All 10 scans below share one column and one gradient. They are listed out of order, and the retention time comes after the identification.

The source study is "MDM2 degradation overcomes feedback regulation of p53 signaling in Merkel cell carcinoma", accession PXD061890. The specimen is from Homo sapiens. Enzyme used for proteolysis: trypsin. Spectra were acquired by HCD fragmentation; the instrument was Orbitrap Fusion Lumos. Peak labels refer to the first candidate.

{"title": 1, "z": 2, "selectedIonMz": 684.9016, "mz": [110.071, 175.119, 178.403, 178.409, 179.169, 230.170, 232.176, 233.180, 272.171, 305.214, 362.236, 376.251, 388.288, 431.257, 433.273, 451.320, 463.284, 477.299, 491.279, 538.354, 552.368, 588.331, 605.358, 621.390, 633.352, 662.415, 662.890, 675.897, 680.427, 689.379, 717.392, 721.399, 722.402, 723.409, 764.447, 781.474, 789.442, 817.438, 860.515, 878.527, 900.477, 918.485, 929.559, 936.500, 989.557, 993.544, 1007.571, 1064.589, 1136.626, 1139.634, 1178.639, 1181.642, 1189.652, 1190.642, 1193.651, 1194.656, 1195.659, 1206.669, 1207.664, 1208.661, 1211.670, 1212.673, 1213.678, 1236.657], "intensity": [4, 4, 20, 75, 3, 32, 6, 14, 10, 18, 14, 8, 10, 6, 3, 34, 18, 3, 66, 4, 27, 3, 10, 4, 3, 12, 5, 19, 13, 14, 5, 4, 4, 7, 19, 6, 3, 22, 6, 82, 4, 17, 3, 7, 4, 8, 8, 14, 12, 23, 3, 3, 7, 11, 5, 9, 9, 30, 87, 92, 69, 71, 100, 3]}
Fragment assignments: 305.214 -> whole tag; 362.236 -> b1; 431.257 -> y5-NH3²⁺; 451.320 -> y1; 463.284 -> a2; 491.279 -> b2; 552.368 -> y2; 588.331 -> b3; 662.415 -> y3-H2O; 675.897 -> parent-H2O²⁺; 680.427 -> y3; 689.379 -> b4; 764.447 -> y4-NH3; 781.474 -> y4; 789.442 -> a5; 817.438 -> b5; 860.515 -> y5-H2O; 878.527 -> y5; 900.477 -> b6-H2O; 918.485 -> b6; 989.557 -> y6-H2O; 1007.571 -> y6
Putative IDs:
1. [TMTpro]-GEPTQTK[TMTpro] (0.99)
Eluted at 9.7 min

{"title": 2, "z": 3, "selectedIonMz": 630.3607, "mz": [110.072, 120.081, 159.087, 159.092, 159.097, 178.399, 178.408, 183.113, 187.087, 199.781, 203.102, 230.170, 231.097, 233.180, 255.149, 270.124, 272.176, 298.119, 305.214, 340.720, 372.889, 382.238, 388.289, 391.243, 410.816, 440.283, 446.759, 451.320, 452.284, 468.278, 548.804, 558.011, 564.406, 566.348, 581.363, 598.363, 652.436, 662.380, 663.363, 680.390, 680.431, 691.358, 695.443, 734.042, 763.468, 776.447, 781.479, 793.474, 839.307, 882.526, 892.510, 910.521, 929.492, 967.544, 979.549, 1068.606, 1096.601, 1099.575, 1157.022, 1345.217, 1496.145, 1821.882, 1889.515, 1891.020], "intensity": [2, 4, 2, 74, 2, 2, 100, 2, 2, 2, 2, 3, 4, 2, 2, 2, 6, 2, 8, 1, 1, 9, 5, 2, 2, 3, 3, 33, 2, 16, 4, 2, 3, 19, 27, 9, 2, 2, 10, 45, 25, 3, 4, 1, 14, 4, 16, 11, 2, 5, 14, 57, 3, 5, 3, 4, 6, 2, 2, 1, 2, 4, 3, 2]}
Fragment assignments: 159.092 -> W immonium; 203.102 -> int. TE-CO; 231.097 -> int. TE; 305.214 -> whole tag; 440.283 -> a1; 451.320 -> y1; 468.278 -> b1; 566.348 -> y2; 581.363 -> b2; 652.436 -> a3; 662.380 -> y3-H2O; 663.363 -> y3-NH3; 680.390 -> y3; 680.431 -> b3; 763.468 -> b4-H2O; 776.447 -> y4-NH3; 781.479 -> b4; 793.474 -> y4; 882.526 -> a5; 892.510 -> b5-H2O; 910.521 -> b5; 979.549 -> y5; 1068.606 -> a6; 1096.601 -> b6
Putative IDs:
1. [TMTpro]-YLVTEWLNDK[TMTpro] (0.99)
Eluted at 82.3 min

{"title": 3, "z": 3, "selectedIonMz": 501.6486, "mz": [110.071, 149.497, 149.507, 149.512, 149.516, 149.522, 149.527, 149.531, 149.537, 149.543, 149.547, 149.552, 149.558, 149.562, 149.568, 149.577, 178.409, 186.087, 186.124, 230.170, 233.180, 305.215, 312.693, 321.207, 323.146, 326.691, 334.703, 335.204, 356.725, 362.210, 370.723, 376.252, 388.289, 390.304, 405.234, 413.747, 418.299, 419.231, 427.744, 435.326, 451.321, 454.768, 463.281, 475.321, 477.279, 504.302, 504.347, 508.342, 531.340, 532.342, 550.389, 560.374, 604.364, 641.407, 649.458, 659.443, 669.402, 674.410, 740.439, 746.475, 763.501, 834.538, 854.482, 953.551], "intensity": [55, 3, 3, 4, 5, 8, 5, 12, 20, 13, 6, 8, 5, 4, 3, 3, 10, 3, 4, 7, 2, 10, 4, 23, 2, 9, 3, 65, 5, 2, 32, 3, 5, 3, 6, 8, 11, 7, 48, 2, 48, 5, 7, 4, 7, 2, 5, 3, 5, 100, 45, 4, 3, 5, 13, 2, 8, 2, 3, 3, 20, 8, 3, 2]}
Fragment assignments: 110.071 -> H immonium; 186.087 -> int. AN; 305.215 -> whole tag; 323.146 -> int. NHA; 326.691 -> b3-NH3²⁺; 335.204 -> b3²⁺; 362.210 -> b4-NH3²⁺; 370.723 -> b4²⁺; 390.304 -> a1; 418.299 -> b1; 419.231 -> b5-NH3²⁺; 427.744 -> b5²⁺; 451.321 -> y1; 477.279 -> b6²⁺; 504.347 -> a2; 532.342 -> b2; 550.389 -> y2; 641.407 -> a3; 649.458 -> y3; 669.402 -> b3; 740.439 -> b4; 746.475 -> y4-NH3; 763.501 -> y4; 834.538 -> y5; 854.482 -> b5; 953.551 -> b6
Putative IDs:
1. [TMTpro]-LNHANVVK[TMTpro] (0.99)
Eluted at 16.7 min

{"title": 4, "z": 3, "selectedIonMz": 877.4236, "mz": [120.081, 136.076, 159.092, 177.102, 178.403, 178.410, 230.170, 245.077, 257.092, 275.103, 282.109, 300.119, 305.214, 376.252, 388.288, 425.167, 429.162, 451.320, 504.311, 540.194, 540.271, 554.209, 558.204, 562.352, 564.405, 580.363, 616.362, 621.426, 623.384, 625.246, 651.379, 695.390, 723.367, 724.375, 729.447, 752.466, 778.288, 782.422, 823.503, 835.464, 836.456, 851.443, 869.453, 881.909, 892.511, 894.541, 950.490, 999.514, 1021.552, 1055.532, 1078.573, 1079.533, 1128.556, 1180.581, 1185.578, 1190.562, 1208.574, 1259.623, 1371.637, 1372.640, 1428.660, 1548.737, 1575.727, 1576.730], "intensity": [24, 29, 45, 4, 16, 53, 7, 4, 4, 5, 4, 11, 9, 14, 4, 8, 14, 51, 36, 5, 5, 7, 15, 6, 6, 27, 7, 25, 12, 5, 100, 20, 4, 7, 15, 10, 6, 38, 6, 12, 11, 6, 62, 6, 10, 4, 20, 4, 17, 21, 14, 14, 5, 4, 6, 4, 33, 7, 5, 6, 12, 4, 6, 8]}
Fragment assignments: 120.081 -> F immonium; 136.076 -> Y immonium; 159.092 -> W immonium; 245.077 -> int. DE; 282.109 -> int. PSD-H2O; 300.119 -> int. PSD; 305.214 -> whole tag; 376.252 -> b1; 429.162 -> int. PSDE; 451.320 -> y1; 504.311 -> b2; 558.204 -> int. PSDEE; 562.352 -> y2-H2O; 580.363 -> y2; 623.384 -> a3; 651.379 -> b3; 695.390 -> y3; 782.422 -> y4; 835.464 -> b5; 851.443 -> y5-H2O; 869.453 -> y5; 950.490 -> b6; 1055.532 -> y6; 1079.533 -> b7; 1180.581 -> a8; 1185.578 -> y7-NH3; 1190.562 -> b8-H2O; 1208.574 -> b8; 1259.623 -> y8; 1371.637 -> b9; 1372.640 -> b9 M+1; 1428.660 -> b10; 1575.727 -> b11; 1576.730 -> b11 M+1
Putative IDs:
1. [TMTpro]-AQFPSDEEYGFWSSDEK[TMTpro] (0.99)
Eluted at 60.3 min

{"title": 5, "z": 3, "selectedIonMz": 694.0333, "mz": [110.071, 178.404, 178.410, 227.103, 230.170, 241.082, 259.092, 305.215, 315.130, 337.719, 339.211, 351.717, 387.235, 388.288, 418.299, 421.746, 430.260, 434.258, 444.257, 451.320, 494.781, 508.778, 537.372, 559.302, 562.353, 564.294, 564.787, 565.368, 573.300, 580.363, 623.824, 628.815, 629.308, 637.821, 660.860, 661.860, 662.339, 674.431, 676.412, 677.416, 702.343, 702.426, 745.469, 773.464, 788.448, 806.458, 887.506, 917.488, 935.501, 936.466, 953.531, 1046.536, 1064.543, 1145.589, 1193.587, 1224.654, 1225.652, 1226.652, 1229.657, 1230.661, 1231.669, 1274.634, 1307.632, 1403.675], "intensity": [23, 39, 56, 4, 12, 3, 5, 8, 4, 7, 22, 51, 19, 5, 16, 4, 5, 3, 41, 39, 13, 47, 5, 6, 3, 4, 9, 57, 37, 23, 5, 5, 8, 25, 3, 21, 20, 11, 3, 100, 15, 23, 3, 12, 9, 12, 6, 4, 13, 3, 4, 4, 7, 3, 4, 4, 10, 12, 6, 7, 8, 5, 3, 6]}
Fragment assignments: 110.071 -> H immonium; 227.103 -> int. EP; 241.082 -> int. EE-H2O; 259.092 -> int. EE; 305.215 -> whole tag; 315.130 -> int. ANE; 339.211 -> y3²⁺; 351.717 -> b3²⁺; 387.235 -> b4²⁺; 418.299 -> b1; 444.257 -> b5²⁺; 451.320 -> y1; 508.778 -> b6²⁺; 537.372 -> a2; 562.353 -> y2-H2O; 564.294 -> b7-H2O²⁺; 564.787 -> b7-NH3²⁺; 565.368 -> b2; 573.300 -> b7²⁺; 580.363 -> y2; 628.815 -> b8-H2O²⁺; 629.308 -> b8-NH3²⁺; 637.821 -> b8²⁺; 674.431 -> a3; 677.416 -> y3; 702.343 -> b9²⁺; 702.426 -> b3; 745.469 -> a4; 773.464 -> b4; 788.448 -> y4-H2O; 806.458 -> y4; 887.506 -> b5; 917.488 -> y5-H2O; 935.501 -> y5; 1046.536 -> y6-H2O; 1064.543 -> y6; 1145.589 -> b7; 1193.587 -> y7; 1274.634 -> b8; 1307.632 -> y8; 1403.675 -> b9
Putative IDs:
1. [TMTpro]-LFHANEEEEPEK[TMTpro] (0.99)
Eluted at 26.8 min

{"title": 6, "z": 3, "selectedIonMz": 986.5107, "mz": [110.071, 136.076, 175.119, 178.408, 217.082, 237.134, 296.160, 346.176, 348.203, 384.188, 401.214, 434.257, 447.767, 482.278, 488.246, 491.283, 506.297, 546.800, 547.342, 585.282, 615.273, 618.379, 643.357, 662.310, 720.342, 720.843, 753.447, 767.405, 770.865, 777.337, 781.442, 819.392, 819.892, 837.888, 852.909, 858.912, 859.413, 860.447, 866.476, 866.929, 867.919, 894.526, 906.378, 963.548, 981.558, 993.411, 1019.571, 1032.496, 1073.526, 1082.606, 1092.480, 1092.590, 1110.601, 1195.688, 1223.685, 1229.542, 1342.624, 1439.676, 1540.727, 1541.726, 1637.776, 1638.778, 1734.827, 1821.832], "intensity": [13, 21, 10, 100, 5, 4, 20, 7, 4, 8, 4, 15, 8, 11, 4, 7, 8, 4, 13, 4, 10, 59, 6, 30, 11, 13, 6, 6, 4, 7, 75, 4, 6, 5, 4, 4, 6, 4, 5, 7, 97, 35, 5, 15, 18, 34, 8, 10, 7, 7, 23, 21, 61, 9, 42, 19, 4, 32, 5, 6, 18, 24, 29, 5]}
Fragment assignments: 110.071 -> H immonium; 136.076 -> Y immonium; 175.119 -> y1; 217.082 -> int. SE; 237.134 -> int. HV; 296.160 -> int. PPT; 348.203 -> int. PLH; 384.188 -> y3-NH3; 401.214 -> y3; 434.257 -> b1; 488.246 -> y4; 506.297 -> int. PPTPL; 547.342 -> b2; 615.273 -> y11²⁺; 618.379 -> b3; 643.357 -> int. PPTPLH; 662.310 -> y6; 720.342 -> y13²⁺; 720.843 -> y13²⁺ M+1; 753.447 -> a4; 770.865 -> y14²⁺; 777.337 -> y7; 781.442 -> b4; 819.392 -> y15²⁺; 819.892 -> y15²⁺ M+1; 858.912 -> y16-H2O²⁺; 859.413 -> y16-NH3²⁺; 867.919 -> y16²⁺; 894.526 -> b5; 906.378 -> y8; 963.548 -> b6-H2O; 981.558 -> b6; 993.411 -> y9; 1032.496 -> y19²⁺; 1082.606 -> a7; 1092.480 -> y10; 1092.590 -> b7-H2O; 1110.601 -> b7; 1195.688 -> a8; 1223.685 -> b8; 1229.542 -> y11; 1342.624 -> y12; 1439.676 -> y13; 1540.727 -> y14; 1541.726 -> y14 M+1; 1637.776 -> y15; 1638.778 -> y15 M+1; 1734.827 -> y16
Putative IDs:
1. [TMTpro]-ELAYLSELPPTPLHVSEDSSSPER (0.99)
Eluted at 74.5 min

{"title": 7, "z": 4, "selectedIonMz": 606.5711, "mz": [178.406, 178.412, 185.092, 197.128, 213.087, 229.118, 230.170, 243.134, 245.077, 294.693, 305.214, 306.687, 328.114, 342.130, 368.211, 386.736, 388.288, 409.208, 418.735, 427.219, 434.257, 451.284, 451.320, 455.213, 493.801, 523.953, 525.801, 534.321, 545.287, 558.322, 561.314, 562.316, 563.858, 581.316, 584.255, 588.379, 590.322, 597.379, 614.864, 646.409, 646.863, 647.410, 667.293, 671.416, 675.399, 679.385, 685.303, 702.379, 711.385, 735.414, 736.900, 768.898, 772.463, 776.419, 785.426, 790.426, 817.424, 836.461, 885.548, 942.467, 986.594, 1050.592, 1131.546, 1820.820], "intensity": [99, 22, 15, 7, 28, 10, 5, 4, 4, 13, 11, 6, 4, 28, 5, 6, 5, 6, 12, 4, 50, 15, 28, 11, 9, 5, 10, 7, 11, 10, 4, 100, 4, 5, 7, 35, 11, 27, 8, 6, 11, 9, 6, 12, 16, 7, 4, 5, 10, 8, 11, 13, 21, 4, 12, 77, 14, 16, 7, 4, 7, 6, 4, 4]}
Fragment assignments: 185.092 -> int. DP-CO; 213.087 -> int. DP; 229.118 -> int. LD; 243.134 -> int. EL; 245.077 -> int. DE; 294.693 -> y2²⁺; 305.214 -> whole tag; 328.114 -> int. DPD; 342.130 -> int. PDE; 368.211 -> y3²⁺; 386.736 -> y4-CH4SO²⁺; 418.735 -> y4²⁺; 434.257 -> b1; 451.320 -> y1; 455.213 -> int. PDEL; 493.801 -> y6-CH4SO²⁺; 525.801 -> y6²⁺; 534.321 -> a2; 545.287 -> y11³⁺; 558.322 -> y7-CH4SO²⁺; 562.316 -> b2; 581.316 -> y7-H2O²⁺; 584.255 -> int. PDELE; 588.379 -> y2; 590.322 -> y7²⁺; 614.864 -> y8-CH4SO²⁺; 646.863 -> y8²⁺; 647.410 -> a3; 671.416 -> y3-CH4SO; 675.399 -> b3; 679.385 -> y9-CH4SO²⁺; 685.303 -> int. PDELET; 702.379 -> y9-H2O²⁺; 711.385 -> y9²⁺; 735.414 -> y3; 736.900 -> y10-CH4SO²⁺; 768.898 -> y10²⁺; 772.463 -> y4-CH4SO; 785.426 -> y11-CH4SO²⁺; 790.426 -> b4; 817.424 -> y11²⁺; 836.461 -> y4; 885.548 -> y5-CH4SO; 986.594 -> y6-CH4SO; 1050.592 -> y6; 1131.546 -> b7
Putative IDs:
1. [TMTpro]-EQLDPDELETITM[Oxidation]HK[TMTpro] (0.99)
Eluted at 52.0 min

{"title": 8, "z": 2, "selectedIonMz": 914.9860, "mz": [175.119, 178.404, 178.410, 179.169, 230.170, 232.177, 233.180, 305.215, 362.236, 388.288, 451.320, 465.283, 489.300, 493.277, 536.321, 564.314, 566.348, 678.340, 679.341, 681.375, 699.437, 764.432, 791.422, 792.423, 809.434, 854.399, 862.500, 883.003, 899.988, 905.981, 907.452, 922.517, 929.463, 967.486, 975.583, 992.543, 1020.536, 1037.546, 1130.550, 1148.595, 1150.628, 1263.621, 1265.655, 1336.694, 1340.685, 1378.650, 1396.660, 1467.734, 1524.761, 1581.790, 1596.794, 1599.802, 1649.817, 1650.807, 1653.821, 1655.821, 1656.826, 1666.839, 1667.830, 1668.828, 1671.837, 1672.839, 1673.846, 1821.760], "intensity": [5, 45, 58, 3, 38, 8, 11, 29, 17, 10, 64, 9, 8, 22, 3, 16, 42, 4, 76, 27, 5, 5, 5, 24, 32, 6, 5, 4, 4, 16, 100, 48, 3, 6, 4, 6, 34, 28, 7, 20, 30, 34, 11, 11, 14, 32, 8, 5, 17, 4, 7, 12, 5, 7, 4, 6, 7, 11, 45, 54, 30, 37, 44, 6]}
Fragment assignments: 305.215 -> whole tag; 362.236 -> b1; 451.320 -> y1; 465.283 -> a2; 493.277 -> b2; 536.321 -> a3; 564.314 -> b3; 566.348 -> y2; 679.341 -> b4; 681.375 -> y3; 764.432 -> a5; 791.422 -> y4-H2O; 792.423 -> b5; 809.434 -> y4; 905.981 -> parent-H2O²⁺; 907.452 -> b6; 922.517 -> y5; 992.543 -> a7; 1020.536 -> b7; 1037.546 -> y6; 1148.595 -> b8; 1150.628 -> y7; 1263.621 -> b9; 1265.655 -> y8; 1336.694 -> y9; 1378.650 -> b10; 1467.734 -> y10
Putative IDs:
1. [TMTpro]-GMADIDIQDDK[TMTpro] (0.99)
Eluted at 39.9 min

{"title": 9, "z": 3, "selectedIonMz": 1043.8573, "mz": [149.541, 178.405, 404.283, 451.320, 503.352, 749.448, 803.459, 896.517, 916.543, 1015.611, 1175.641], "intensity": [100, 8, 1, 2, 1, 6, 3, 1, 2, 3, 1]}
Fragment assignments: 404.283 -> b1; 451.320 -> y1; 503.352 -> b2; 749.448 -> y4; 803.459 -> b5; 896.517 -> y5; 916.543 -> b6; 1015.611 -> b7; 1175.641 -> b8
Putative IDs:
1. [TMTpro]-VVQGDLVC[Carbamidomethyl]LDEDIDDENFPNSK[TMTpro] (0.90)
Eluted at 77.1 min

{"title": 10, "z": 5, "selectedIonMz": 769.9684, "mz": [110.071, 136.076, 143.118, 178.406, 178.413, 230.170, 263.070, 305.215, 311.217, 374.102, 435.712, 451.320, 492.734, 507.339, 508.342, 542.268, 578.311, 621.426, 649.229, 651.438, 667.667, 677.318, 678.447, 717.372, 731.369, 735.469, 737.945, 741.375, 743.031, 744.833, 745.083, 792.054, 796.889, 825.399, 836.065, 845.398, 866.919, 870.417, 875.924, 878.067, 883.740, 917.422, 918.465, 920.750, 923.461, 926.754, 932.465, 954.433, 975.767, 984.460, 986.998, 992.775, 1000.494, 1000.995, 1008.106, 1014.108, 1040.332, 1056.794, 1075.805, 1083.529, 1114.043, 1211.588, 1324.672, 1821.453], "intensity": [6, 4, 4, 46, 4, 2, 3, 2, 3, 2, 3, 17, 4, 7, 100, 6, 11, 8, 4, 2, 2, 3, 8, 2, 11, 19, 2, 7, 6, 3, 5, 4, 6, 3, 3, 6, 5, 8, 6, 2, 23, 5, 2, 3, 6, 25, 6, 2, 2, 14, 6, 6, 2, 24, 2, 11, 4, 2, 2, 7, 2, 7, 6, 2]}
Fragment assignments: 110.071 -> H immonium; 136.076 -> Y immonium; 263.070 -> int. M[Oxidation]D; 305.215 -> whole tag; 311.217 -> y3²⁺; 451.320 -> y1; 508.342 -> y2; 578.311 -> b3; 621.426 -> y3; 649.229 -> int. PEFC[Carbamidomethyl]D; 667.667 -> b15³⁺; 678.447 -> y4; 731.369 -> b10²⁺; 735.469 -> y5; 741.375 -> b4; 743.031 -> b17³⁺; 792.054 -> b18³⁺; 796.889 -> b11²⁺; 825.399 -> b12²⁺; 845.398 -> b19³⁺; 866.919 -> b13-H2O²⁺; 870.417 -> b5; 875.924 -> b13²⁺; 883.740 -> b20³⁺; 923.461 -> b14-H2O²⁺; 926.754 -> b21³⁺; 932.465 -> b14²⁺; 975.767 -> b22³⁺; 984.460 -> b6; 1000.995 -> b15²⁺; 1014.108 -> b23³⁺; 1056.794 -> b25³⁺; 1075.805 -> b26³⁺; 1083.529 -> b7; 1114.043 -> b17²⁺; 1211.588 -> b8; 1324.672 -> b9
Putative IDs:
1. [TMTpro]-GTDYENVQIHMGTIHPEFC[Carbamidomethyl]DEM[Oxidation]DAGGLGK[TMTpro] (0.99)
Eluted at 55.1 min